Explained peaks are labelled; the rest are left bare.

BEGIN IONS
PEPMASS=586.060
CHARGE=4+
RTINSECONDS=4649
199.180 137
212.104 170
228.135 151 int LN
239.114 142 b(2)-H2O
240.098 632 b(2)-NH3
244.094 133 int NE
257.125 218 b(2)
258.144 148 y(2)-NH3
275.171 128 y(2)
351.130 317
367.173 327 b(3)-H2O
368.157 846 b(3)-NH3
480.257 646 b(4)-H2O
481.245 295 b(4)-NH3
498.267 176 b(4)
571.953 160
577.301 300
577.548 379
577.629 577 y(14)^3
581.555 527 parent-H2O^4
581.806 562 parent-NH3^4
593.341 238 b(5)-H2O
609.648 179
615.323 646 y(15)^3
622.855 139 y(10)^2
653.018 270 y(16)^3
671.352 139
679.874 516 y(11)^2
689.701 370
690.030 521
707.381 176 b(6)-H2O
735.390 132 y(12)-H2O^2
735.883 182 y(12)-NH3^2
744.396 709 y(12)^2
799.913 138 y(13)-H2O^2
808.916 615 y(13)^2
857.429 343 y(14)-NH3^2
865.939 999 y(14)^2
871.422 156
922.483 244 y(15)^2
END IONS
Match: QQQLLNEENLRKQEESVQK
Confidence: 99%
Chemical formula: C97H165N31O36
Theoretical neutral mass: 2340.2034 Da
Matched intensity: 79%
Bonds covered: 9 of 18
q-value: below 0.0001
Source protein: ATPase family AAA domain-containing protein 3A (Atad3a, Q925I1)
Precursor neutral mass: 2340.211 Da
Order not fixed by the main ion series: L10-V17, Q18-K19

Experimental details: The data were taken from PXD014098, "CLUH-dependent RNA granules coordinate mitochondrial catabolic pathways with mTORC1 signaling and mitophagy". Sample source (organism): Mus musculus. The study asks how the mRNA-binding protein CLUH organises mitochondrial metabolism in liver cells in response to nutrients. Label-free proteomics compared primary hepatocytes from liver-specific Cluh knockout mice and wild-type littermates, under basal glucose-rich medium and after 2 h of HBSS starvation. Sample details: material: primary hepatocytes; genotype: liver-specific Cluh knockout. Protease for the digest: trypsin. Fragment spectra were generated by HCD and measured on Q Exactive.